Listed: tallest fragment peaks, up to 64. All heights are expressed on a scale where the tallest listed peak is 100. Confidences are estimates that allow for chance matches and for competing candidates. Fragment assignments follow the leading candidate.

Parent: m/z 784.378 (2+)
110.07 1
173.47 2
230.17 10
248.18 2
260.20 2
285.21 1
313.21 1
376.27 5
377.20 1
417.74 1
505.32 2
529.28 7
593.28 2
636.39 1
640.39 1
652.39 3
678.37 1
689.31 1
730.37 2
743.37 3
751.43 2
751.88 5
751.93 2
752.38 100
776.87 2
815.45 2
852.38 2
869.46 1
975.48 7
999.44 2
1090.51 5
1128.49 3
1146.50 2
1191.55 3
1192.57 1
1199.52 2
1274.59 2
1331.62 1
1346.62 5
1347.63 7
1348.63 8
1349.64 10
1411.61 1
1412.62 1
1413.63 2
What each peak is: 376.27 (y(1) +K[TMT6plex]), 505.32 (y(2) +E), 652.39 (y(3) +F), 815.45 (y(4) +Y), 975.48 (y(5) +C[Carbamidomethyl]), 1090.51 (y(6) +D), 1191.55 (y(7) +T), 377.20 (b(1) +[TMT6plex]-M[Oxidation]), 593.28 (b(3) +TD), 529.28 (b(3)-CH4SO), 689.31 (b(4)-CH4SO), 852.38 (b(5)-CH4SO), 999.44 (b(6)-CH4SO), 1128.49 (b(7)-CH4SO), 752.38 (precursor-CH4SO++), 230.17 (whole tag)
Assignment: [TMT6plex]-M[Oxidation]TDC[Carbamidomethyl]YFEK[TMT6plex]
Reliability: high
Molecular formula: C63[13C]8H108N12[15N]2O21S2; Matched intensity: 67%; Backbone bonds with an ion: 7 of 7; From protein: Mitochondrial genome maintenance protein MGM101 (CTHT_0044670, G0S960); Taxon: Chaetomium thermophilum; Residues whose order the peaks leave open: none

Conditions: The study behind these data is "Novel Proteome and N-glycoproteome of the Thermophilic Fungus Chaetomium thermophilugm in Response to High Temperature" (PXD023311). The analysed material came from Thermochaetoides thermophila. Conditions of this sample: strain: CGMCC 3.17990; material: mycelium; medium: CCM medium; time: 3 days growth; temperature: 30, 50 and 55 °C mixed in one TMT set; fraction: 12. Proteolysis: trypsin. Instrument and fragmentation method: Q Exactive Plus, HCD.